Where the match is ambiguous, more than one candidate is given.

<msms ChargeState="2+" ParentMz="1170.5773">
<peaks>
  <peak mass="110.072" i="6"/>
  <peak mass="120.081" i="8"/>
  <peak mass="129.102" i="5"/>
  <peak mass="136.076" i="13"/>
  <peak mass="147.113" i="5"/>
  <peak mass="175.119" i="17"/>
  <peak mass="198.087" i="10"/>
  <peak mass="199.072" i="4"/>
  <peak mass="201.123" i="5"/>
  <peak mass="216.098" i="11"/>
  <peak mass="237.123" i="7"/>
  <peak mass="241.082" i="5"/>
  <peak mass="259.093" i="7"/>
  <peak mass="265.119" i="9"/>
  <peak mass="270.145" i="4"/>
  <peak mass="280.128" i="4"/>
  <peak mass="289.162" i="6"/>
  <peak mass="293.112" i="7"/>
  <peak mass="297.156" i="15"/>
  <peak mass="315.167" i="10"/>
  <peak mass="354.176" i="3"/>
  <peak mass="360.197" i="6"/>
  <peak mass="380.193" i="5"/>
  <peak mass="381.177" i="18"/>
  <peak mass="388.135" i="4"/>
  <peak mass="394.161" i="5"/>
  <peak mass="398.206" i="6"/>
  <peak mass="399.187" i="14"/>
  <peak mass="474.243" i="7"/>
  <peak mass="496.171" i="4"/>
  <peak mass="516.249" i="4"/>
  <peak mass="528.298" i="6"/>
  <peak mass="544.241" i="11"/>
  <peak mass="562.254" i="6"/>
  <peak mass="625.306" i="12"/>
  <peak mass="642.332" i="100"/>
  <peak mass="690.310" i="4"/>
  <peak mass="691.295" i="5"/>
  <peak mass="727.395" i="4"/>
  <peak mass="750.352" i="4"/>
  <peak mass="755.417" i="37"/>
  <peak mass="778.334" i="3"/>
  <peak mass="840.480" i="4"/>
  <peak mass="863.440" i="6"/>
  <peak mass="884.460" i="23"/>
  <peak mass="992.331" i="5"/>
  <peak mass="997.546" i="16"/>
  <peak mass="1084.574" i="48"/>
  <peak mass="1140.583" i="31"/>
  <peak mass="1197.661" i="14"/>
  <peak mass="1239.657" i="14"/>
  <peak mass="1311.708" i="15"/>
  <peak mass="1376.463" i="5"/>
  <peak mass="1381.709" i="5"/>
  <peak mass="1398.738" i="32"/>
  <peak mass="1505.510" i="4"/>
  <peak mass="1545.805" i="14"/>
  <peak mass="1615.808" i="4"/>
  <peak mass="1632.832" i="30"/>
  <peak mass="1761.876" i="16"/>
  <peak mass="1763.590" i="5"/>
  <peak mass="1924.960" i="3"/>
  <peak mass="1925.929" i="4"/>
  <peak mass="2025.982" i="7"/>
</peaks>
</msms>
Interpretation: QSVTYESFSNLSLELPANANR
Confidence: 99%
Molecular formula: C101H158N28O36
Explained intensity: 75%
Bond coverage: 17 of 20
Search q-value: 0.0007
Precursor neutral mass: 2339.140 Da
Residues the ladder does not order: Q1-S2, T4-Y5, P16-A17
Fragment ions: 120.081 is immonium F, 136.076 is immonium Y, 175.119 is y1, 198.087 is b2-18, 199.072 is b2-17, 201.123 is internal VT, 216.098 is b2, 237.123 is internal TY-28, 265.119 is internal TY, 289.162 is y2, 293.112 is internal YE, 297.156 is b3-18, 315.167 is b3, 354.176 is internal PANA, 360.197 is y3, 394.161 is internal TYE, 398.206 is b4-18, 399.187 is b4-17, 474.243 is y4, 562.254 is b5-17, 625.306 is y6-17, 642.332 is y6, 690.310 is b6-18, 691.295 is b6-17, 755.417 is y7, 884.460 is y8, 997.546 is y9, 1084.574 is y10, 1197.661 is y11, 1311.708 is y12, 1381.709 is y13-17, 1398.738 is y13, 1545.805 is y14, 1615.808 is y15-17, 1632.832 is y15, 1761.876 is y16, 2025.982 is y18

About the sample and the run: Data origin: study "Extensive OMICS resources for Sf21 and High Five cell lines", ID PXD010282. Species in the dataset: Spodoptera frugiperda and Trichoplusia ni. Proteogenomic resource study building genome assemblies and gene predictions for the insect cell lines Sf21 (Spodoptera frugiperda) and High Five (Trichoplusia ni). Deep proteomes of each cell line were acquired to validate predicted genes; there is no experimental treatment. Sample conditions: strain: Sf21; material: cells; extract: tryptic peptides, high pH reversed-phase prefractionated; method: MaxQuant Andromeda peak list, HCD FTMS. Proteolysis: trypsin. Where isotope peaks gave a fragment's charge, it was converted to its singly charged m/z.